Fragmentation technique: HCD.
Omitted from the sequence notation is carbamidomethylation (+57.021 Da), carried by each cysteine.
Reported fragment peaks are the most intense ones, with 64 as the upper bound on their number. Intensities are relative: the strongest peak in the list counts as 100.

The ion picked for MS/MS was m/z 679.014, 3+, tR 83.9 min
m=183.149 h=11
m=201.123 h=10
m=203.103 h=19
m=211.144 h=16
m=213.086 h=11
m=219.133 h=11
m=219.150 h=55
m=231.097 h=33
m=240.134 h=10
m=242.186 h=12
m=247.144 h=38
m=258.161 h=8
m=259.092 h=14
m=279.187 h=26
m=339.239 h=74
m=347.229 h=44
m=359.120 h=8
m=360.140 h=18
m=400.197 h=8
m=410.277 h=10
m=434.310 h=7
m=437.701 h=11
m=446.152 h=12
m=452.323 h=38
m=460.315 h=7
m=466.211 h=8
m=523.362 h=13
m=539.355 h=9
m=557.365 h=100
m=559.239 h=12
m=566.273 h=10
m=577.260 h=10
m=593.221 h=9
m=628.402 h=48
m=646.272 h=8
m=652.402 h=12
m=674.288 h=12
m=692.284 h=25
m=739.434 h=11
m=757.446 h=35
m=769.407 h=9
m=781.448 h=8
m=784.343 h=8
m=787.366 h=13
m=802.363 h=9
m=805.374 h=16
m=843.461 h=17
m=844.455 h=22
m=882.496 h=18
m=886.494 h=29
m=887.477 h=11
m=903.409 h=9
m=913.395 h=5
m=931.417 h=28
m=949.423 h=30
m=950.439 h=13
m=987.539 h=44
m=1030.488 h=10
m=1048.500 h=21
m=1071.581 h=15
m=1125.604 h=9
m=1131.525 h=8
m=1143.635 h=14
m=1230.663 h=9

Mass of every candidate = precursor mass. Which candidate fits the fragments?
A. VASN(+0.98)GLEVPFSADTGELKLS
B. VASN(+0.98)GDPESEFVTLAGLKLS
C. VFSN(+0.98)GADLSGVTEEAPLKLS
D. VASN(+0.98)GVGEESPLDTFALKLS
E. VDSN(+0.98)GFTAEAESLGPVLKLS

Pick C, VFSN(+0.98)GADLSGVTEEAPLKLS.

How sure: 0.99
Fragment matches:
mz,ion
219.133,y2
347.229,y3
460.315,y4
557.365,y5
279.187,y5 2+
628.402,y6
757.446,y7
886.494,y8
987.539,y9
1143.635,y11
1230.663,y12
247.144,b2
577.260,b6
692.284,b7
805.374,b8
949.423,b10
1048.500,b11
201.123,y2-H2O
539.355,y5-H2O
739.434,y7-H2O
1125.604,y11-H2O
674.288,b7-H2O
787.366,b8-H2O
931.417,b10-H2O
1030.488,b11-H2O
1131.525,b12-H2O
219.150,a2
183.149,int. PL-CO
203.103,int. TE-CO
211.144,int. PL
213.086,int. TE-H2O
231.097,int. TE
242.186,int. LK
259.092,int. EE
339.239,int. PLK
359.120,int. N(+0.98)GAD
360.140,int. TEE
410.277,int. APLK
452.323,int. PLKL